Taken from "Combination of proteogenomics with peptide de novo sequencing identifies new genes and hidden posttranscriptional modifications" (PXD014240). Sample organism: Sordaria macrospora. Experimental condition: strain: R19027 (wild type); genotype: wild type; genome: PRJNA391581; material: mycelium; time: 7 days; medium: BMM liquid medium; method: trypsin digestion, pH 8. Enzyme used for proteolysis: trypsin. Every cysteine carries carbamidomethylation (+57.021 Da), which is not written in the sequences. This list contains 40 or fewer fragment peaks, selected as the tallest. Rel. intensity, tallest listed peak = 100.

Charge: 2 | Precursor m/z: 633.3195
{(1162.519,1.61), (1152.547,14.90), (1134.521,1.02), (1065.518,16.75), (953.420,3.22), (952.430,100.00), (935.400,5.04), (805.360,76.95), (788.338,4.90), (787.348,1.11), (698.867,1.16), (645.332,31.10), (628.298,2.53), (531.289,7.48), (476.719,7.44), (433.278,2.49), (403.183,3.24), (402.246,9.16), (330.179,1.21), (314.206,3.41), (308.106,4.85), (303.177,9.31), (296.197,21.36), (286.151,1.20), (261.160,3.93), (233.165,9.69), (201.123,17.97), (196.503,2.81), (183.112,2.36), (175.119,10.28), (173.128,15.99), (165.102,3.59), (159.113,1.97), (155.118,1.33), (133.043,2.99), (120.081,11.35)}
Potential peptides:
* LSIFCNEVQR (0.99)
Theoretical neutral mass: 1264.6234 Da
Mass error: +0.8 ppm
Share of listed intensity explained: 95%
Bond coverage: 9 of 9
Species: Sordaria macrospora
Order taken from the database: none
Explained peaks: Imm-F 120.081; Imm-C(cam) 133.043; a2 173.128; y1 175.119; b2-18 183.112; b2 201.123; int. IF-28 233.165; int. IF 261.160; y2-17 286.151; b3-18 296.197; y2 303.177; int. FC 308.106; b3 314.206; y3 402.246; y6^2 403.183; y7^2 476.719; y4 531.289; y5-17 628.298; y5 645.332; y6-18 787.348; y6-17 788.338; y6 805.360; y7-17 935.400; y7 952.430; y8 1065.518; y9 1152.547